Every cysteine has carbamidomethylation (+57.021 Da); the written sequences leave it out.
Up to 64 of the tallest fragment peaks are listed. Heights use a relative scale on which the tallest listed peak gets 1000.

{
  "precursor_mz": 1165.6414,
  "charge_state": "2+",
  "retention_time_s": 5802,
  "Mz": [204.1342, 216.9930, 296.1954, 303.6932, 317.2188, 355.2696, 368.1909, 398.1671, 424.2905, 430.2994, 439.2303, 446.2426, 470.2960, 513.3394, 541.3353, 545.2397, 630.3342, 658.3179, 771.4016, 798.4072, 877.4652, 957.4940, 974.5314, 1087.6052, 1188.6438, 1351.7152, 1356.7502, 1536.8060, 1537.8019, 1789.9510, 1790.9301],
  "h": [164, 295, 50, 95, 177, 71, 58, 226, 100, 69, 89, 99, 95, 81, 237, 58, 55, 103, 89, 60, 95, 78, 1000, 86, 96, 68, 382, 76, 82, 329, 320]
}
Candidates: {"KILDAPGVNAYTLPGNEFLLGK": 0.99}
Modifications: none; Intensity explained: 75%; Cleavages seen: 12 of 21; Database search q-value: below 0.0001; Source protein: NAD(P)H-dependent oxidoreductase (IGS65_002795, A0AAX1K3Y3); Position in protein: 124-145; Taxon: Streptococcus mutans; Residues the ladder does not order: K1-L3, P6-V8, N9-A10, G15-F18, G21-K22
Matched peaks: 974.5314 is y_9, 1356.7502 is b_13, 1789.9510 is y_17, 541.3353 is b_5, 398.1671 is int PGNE, 317.2188 is y_3, 204.1342 is y_2, 658.3179 is int PGNEFL, 1188.6438 is y_11, 470.2960 is b_4, 877.4652 is y_8, 439.2303 is int PGVNA, 1087.6052 is y_10, 1537.8019 is y_14 isotope, 513.3394 is a_5, 957.4940 is y_9-NH3, 1536.8060 is y_14, 355.2696 is b_3, 430.2994 is y_4, 1351.7152 is y_12, 368.1909 is int PGVN

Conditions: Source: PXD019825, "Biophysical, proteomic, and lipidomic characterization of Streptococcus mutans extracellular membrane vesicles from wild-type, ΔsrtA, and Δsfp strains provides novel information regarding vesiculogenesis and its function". The specimen is from Streptococcus mutans serotype C. Sample conditions: material: cytoplasmic membrane; medium: Terleckyj defined medium; genotype: srtA deletion. Peptides were generated by digestion with trypsin. Mass spectrometer: Q Exactive HF.